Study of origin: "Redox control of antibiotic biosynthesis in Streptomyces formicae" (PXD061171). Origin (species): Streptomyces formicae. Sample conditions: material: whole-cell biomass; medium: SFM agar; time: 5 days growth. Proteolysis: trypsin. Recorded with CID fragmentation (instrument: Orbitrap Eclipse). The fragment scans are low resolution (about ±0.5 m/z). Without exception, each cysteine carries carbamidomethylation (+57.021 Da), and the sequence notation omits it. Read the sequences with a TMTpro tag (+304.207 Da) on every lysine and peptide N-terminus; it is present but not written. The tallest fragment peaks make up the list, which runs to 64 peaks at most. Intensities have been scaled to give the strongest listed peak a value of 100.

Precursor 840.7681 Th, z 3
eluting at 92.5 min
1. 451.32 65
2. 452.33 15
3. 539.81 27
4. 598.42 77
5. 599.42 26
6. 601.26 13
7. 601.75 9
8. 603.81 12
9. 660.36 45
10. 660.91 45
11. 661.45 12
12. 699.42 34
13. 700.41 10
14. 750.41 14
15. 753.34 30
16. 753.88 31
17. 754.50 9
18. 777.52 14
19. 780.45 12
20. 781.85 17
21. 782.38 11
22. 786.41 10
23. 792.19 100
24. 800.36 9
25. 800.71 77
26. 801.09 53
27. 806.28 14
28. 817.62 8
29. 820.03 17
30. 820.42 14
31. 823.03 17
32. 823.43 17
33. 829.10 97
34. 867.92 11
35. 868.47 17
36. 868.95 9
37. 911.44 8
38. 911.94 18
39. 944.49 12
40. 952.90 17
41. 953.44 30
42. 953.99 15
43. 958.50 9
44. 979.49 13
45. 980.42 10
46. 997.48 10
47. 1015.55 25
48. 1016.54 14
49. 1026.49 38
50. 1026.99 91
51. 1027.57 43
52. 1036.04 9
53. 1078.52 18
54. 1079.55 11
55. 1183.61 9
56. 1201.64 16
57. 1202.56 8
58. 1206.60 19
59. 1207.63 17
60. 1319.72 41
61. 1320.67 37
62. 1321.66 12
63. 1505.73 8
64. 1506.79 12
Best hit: AMLEDDVQIWGDGSTFK, probability 0.99
Calculated mass: 2519.2863 Da | Share of listed intensity explained: 50% | From protein: Argininosuccinate synthase (argG, A0A291QN92) | Taxon: Streptomyces formicae | Measured neutral mass: 2519.282 Da | Order not shown by the fragments: A1-D5, D12-G13
Marked peaks:
1. 451.32 65 <y1>
2. 452.33 15 <y1 M+1>
3. 539.81 27 <unassigned>
4. 598.42 77 <y2>
5. 599.42 26 <y2 M+1>
6. 601.26 13 <y8++>
7. 601.75 9 <unassigned>
8. 603.81 12 <b8++>
9. 660.36 45 <b9++>
10. 660.91 45 <unassigned>
11. 661.45 12 <unassigned>
12. 699.42 34 <y3>
13. 700.41 10 <y3 M+1>
14. 750.41 14 <unassigned>
15. 753.34 30 <unassigned>
16. 753.88 31 <b10++>
17. 754.50 9 <unassigned>
18. 777.52 14 <unassigned>
19. 780.45 12 <unassigned>
20. 781.85 17 <b11++>
21. 782.38 11 <unassigned>
22. 786.41 10 <y4>
23. 792.19 100 <unassigned>
24. 800.36 9 <unassigned>
25. 800.71 77 <unassigned>
26. 801.09 53 <unassigned>
27. 806.28 14 <unassigned>
28. 817.62 8 <unassigned>
29. 820.03 17 <y12-H2O++>
30. 820.42 14 <unassigned>
31. 823.03 17 <unassigned>
32. 823.43 17 <unassigned>
33. 829.10 97 <y12++>
34. 867.92 11 <b13++>
35. 868.47 17 <unassigned>
36. 868.95 9 <unassigned>
37. 911.44 8 <b14++>
38. 911.94 18 <unassigned>
39. 944.49 12 <unassigned>
40. 952.90 17 <unassigned>
41. 953.44 30 <unassigned>
42. 953.99 15 <unassigned>
43. 958.50 9 <y6>
44. 979.49 13 <b6>
45. 980.42 10 <b6 M+1>
46. 997.48 10 <unassigned>
47. 1015.55 25 <y7>
48. 1016.54 14 <y7 M+1>
49. 1026.49 38 <b16-H2O++>
50. 1026.99 91 <unassigned>
51. 1027.57 43 <unassigned>
52. 1036.04 9 <unassigned>
53. 1078.52 18 <b7>
54. 1079.55 11 <b7 M+1>
55. 1183.61 9 <y8-H2O>
56. 1201.64 16 <y8>
57. 1202.56 8 <y8 M+1>
58. 1206.60 19 <b8>
59. 1207.63 17 <b8 M+1>
60. 1319.72 41 <b9>
61. 1320.67 37 <b9 M+1>
62. 1321.66 12 <unassigned>
63. 1505.73 8 <b10>
64. 1506.79 12 <unassigned>